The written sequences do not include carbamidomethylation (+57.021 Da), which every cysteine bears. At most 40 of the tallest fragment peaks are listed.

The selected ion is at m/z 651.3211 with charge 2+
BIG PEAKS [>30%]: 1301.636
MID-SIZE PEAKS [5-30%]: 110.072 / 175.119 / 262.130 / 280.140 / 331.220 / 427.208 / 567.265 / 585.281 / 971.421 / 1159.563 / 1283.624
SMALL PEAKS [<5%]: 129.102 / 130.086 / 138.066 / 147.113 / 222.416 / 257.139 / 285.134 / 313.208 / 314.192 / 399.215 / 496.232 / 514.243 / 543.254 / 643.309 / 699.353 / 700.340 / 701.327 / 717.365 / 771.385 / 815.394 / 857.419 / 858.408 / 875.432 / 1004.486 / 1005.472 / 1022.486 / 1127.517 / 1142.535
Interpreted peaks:
175.119 y1
331.220 y2
717.365 y6
875.432 y8
1159.563 y10
280.140 b3
427.208 b4
514.243 b5
585.281 b6
971.421 b10
1127.517 b11
313.208 y2-H2O
314.192 y2-NH3
699.353 y6-H2O
700.340 y6-NH3
857.419 y8-H2O
858.408 y8-NH3
1004.486 y9-H2O
1005.472 y9-NH3
1142.535 y10-NH3
262.130 b3-H2O
496.232 b5-H2O
567.265 b6-H2O
399.215 a4
1301.636 prec
257.139 internal HF-CO
285.134 internal HF
543.254 internal PSSDR
110.072 immonium H
Suggested sequence: AAHFSAPSSDRR
Estimated confidence: 99%
Precursor error: +0.3 ppm; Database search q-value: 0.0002; Source protein: KOW domain-containing protein (BJF96_g7951, A0A2J8DRD2); Taxon: Verticillium dahliae; Neutral mass: 1300.628 Da

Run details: The sample comes from Verticillium dahliae JR2. The sample: strain: JR2; material: mycelium; medium: simulated xylem medium; time: 2 days; extract: GFP pull-down eluate. Digested with trypsin. Analysis was carried out on Q Exactive HF. Fragment m/z values are singly charged equivalents where a charge could be assigned, and as recorded otherwise.